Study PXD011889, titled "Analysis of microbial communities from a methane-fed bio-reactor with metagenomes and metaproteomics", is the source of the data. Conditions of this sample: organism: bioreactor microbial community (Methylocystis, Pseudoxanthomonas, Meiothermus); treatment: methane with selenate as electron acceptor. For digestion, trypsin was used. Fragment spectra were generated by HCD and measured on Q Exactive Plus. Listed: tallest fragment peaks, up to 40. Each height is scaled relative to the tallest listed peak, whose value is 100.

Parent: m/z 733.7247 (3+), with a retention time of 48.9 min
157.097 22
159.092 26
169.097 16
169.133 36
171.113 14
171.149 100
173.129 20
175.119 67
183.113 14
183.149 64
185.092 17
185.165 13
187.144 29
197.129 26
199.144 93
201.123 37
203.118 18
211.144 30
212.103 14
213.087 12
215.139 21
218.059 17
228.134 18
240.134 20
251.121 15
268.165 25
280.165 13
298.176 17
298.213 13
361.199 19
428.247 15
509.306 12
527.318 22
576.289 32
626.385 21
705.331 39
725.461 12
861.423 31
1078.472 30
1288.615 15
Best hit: VVVTGLGVVSPLGC[Carbamidomethyl]GVETNWR
Confidence: 0.99
PTMs: carbamidomethylation on C14
Chemical formula: C97H159N27O29S
Monoisotopic mass: 2198.1518 Da
Matched intensity: 75%
Neutral mass: 2198.152 Da
Matched peaks: y1 175.119, y2 361.199, y4 576.289, y5 705.331, y7 861.423, y9 1078.472, y11 1288.615, b2 199.144, b3 298.213, b7 626.385, b8 725.461, a2 171.149, int(GV) 157.097, int(GL) 171.113, int(VT-CO) 173.129, int(VT-H2O) 183.113, int(PL-CO) 183.149, int(SP) 185.092, int(VT) 201.123, int(PL) 211.144, int(GC[Carbamidomethyl]) 218.059, int(GLG) 228.134, int(PLG) 268.165, int(SPL-H2O) 280.165, int(SPL) 298.176, W immonium 159.092